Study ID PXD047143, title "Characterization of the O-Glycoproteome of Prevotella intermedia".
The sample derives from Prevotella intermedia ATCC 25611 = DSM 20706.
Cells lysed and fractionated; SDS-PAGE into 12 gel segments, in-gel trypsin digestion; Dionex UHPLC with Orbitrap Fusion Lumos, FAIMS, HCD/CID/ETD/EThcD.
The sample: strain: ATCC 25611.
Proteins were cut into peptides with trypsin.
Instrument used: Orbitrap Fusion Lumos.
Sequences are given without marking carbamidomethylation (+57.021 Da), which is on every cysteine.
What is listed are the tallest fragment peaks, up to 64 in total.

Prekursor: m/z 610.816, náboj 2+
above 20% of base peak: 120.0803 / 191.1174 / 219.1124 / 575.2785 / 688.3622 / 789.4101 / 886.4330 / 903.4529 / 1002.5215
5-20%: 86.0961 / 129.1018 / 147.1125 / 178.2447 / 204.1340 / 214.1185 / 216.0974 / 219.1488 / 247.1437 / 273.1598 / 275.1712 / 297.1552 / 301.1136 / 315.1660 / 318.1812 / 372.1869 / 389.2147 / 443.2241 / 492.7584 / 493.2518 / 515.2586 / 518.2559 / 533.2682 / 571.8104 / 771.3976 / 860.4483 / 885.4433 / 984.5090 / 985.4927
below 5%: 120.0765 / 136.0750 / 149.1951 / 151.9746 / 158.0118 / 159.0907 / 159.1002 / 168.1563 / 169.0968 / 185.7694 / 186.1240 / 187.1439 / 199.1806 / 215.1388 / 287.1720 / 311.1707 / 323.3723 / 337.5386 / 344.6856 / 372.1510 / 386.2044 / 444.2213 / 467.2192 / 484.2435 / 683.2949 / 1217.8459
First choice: AFVNTIGENAGK
ID confidence: 0.99
Elemental formula: C53H85N15O18; Monoisotopic mass: 1219.6197 Da; Share of listed intensity explained: 89%; Bond coverage: 10 of 11; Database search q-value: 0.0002; Observed mass: 1219.617 Da
Fragment ions:
147.1125: y1+
204.1340: y2+
275.1712: y3+
389.2147: y4+
518.2559: y5+
575.2785: y6+
688.3622: y7+
344.6856: y7++
789.4101: y8+
903.4529: y9+
1002.5215: y10+
219.1124: b2+
318.1812: b3+
533.2682: b5+
129.1018: y1-H2O+
186.1240: y2-H2O+
372.1869: y4-NH3+
771.3976: y8-H2O+
386.2044: y8-H2O++
885.4433: y9-H2O+
886.4330: y9-NH3+
443.2241: y9-H2O++
984.5090: y10-H2O+
985.4927: y10-NH3+
492.7584: y10-H2O++
493.2518: y10-NH3++
515.2586: b5-H2O+
191.1174: a2+
187.1439: internal TI-CO
214.1185: internal VN
215.1388: internal TI
216.0974: internal NT
219.1488: internal FV-CO
247.1437: internal FV
297.1552: internal VNT-H2O
301.1136: internal GEN
315.1660: internal VNT
372.1510: internal GENA
86.0961: immonium L/I
120.0803: immonium F